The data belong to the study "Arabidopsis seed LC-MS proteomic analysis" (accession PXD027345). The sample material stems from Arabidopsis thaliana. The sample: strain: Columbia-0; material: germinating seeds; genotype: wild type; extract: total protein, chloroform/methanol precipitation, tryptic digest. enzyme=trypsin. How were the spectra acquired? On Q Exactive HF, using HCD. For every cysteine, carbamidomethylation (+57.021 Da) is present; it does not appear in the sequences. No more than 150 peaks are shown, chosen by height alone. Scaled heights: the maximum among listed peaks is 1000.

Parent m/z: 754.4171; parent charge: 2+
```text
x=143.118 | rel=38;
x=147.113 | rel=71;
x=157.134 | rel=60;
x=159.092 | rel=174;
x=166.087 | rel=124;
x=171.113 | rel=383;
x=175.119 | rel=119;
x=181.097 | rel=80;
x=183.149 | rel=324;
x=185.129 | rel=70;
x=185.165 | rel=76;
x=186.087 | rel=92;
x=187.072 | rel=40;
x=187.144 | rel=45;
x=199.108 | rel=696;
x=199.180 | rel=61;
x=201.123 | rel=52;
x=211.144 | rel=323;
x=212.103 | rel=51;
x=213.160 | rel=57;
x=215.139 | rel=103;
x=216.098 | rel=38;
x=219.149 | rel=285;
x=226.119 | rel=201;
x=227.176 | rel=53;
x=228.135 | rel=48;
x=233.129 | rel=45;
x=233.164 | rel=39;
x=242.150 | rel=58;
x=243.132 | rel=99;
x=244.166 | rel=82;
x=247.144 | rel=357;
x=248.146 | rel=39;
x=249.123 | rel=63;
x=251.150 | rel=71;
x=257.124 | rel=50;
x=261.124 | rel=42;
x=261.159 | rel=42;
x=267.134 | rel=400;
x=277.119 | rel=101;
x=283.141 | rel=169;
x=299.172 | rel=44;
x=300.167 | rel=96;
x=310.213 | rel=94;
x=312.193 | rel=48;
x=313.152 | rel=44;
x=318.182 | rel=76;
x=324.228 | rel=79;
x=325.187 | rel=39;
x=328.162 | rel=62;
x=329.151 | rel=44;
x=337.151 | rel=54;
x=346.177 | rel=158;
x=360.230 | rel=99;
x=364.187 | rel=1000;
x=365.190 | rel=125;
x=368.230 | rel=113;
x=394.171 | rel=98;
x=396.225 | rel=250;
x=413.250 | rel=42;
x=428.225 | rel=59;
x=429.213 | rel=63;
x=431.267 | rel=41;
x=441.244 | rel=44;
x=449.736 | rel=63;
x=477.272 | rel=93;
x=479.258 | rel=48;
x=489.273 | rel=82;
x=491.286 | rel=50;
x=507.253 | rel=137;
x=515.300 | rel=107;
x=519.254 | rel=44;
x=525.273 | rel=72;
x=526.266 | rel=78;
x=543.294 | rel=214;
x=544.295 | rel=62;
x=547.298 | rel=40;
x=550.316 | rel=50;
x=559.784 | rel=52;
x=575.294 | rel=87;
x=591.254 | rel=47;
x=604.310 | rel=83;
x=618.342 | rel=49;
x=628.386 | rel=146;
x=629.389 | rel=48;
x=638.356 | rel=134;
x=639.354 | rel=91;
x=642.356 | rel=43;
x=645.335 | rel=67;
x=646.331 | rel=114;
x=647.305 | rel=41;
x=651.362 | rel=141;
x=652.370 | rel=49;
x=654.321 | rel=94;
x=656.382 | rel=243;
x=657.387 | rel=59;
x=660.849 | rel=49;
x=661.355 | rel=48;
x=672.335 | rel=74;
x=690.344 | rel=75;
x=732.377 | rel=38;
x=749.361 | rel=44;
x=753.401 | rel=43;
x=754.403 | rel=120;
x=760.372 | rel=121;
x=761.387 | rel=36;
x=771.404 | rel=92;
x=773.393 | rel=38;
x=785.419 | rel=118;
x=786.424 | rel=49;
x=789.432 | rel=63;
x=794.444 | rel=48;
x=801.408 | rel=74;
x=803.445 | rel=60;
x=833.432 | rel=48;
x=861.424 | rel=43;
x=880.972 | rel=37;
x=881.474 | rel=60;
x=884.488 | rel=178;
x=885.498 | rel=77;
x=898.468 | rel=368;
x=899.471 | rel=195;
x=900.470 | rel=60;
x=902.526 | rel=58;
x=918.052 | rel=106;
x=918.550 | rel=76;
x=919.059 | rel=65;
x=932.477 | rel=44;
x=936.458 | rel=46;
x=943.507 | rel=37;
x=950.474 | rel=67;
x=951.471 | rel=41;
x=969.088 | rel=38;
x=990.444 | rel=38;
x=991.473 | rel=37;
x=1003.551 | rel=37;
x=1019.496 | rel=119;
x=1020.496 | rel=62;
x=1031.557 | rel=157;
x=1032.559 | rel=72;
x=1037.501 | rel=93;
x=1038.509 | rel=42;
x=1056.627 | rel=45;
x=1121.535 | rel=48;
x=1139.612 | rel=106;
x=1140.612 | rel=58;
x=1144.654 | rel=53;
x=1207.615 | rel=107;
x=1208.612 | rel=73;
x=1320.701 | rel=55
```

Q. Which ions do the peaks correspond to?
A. [(166.087, "y1"), (267.134, "y2"), (364.187, "y3"), (477.272, "y4"), (794.444, "y7"), (247.144, "b2"), (360.230, "b3"), (489.273, "b4"), (771.404, "b7"), (884.488, "b8"), (1031.557, "b9"), (249.123, "y2-H2O"), (346.177, "y3-H2O"), (219.149, "a2"), (283.141, "int PQG"), (299.172, "int QGL"), (312.193, "int LPT"), (318.182, "int GLF"), (396.225, "int PQGL"), (431.267, "int GLFL"), (543.294, "int PQGLF"), (656.382, "int PQGLFL"), (248.146, "b2 iso1"), (365.190, "y3 iso1"), (544.295, "int PQGLF iso1"), (657.387, "int PQGLFL iso1"), (885.498, "b8 iso1"), (1032.559, "b9 iso1")]

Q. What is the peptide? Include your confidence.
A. FVIEPQGLFLPTF, 0.99

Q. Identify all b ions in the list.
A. b2, b3, b4, b7, b8 and b9.

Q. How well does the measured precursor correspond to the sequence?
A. By calculation the m/z is 754.4134, which means an error of +4.9 ppm.

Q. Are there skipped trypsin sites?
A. No.